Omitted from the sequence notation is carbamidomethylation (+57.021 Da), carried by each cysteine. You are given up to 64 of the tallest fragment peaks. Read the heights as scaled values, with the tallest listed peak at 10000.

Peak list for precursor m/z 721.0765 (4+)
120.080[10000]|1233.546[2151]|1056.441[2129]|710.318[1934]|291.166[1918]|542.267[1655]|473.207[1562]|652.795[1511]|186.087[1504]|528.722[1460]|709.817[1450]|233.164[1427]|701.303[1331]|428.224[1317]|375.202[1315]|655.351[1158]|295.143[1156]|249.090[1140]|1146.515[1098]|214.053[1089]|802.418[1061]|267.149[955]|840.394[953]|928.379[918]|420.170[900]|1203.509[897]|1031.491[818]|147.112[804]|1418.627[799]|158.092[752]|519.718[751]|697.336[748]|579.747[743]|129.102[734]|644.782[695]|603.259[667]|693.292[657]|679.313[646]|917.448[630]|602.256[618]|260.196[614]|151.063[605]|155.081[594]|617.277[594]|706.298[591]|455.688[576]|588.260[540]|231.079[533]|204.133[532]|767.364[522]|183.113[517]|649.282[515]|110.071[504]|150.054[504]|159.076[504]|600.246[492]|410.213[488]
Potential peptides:
- TM[Oxidation]EPHSASAQFFINASDNDFLNHSGK (confidence 99%)
Stretches of unproven order: T1-M2, E3-A9, F12-I13
Ion assignments:
110.071 imm H
120.080 imm F
129.102 y1-H2O
147.112 y1
158.092 internal-NA-CO
159.076 internal-SA
186.087 internal-NA
204.133 y2
231.079 b2-H2O
249.090 b2
267.149 internal-FF-CO
291.166 y3
295.143 internal-FF
375.202 internal-FIN
410.213 y4-H2O
420.170 b8-H2O²⁺
428.224 y4
455.688 b9-H2O²⁺
519.718 b10-H2O²⁺
528.722 b10²⁺
542.267 y5
602.256 b11²⁺
617.277 y11²⁺
652.795 y12²⁺
655.351 y6
701.303 y13-NH3²⁺
709.817 y13²⁺
710.318 y13²⁺ iso1
802.418 y7
917.448 y8
928.379 b9
1031.491 y9
1056.441 b10
1146.515 y10
1203.509 b11
1233.546 y11
1418.627 y13

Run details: Sample details: material: biological traces on historical clothing; extract: SDS-PAGE single band, trypsin digest. The proteins were cleaved with trypsin. Analysis was carried out on Orbitrap Astral.